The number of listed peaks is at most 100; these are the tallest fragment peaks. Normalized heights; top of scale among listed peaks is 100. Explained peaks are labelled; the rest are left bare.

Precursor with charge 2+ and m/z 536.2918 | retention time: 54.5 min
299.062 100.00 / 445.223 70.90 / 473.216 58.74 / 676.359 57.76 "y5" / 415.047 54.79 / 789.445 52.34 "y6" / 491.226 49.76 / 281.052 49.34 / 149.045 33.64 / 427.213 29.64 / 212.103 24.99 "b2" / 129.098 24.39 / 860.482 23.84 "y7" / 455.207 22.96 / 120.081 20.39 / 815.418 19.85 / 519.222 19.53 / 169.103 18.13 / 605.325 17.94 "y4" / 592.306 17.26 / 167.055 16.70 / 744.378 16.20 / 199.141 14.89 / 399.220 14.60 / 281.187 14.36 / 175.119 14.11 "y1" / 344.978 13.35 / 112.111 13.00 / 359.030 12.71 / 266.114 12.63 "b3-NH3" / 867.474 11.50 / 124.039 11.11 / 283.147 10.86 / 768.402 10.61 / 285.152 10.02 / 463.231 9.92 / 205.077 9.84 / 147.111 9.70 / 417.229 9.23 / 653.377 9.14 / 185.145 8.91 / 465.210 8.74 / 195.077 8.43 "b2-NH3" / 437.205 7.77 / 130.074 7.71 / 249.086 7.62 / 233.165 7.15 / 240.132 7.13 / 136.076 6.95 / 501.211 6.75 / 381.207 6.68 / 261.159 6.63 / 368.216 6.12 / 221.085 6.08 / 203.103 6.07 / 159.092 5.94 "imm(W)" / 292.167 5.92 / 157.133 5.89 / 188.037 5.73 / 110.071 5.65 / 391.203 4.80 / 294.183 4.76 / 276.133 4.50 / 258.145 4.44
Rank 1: NPAIALMWR
Estimated confidence: 0.99
Alternatives: none close
PTMs: none | Chemical formula: C49H78N14O11S | Monoisotopic mass: 1070.5695 Da | Error: -0.4 ppm | Backbone bonds with an ion: 5 of 8 | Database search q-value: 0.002 | Cleavage: one end was not made by the enzyme

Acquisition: Proteolytic enzyme: trypsin.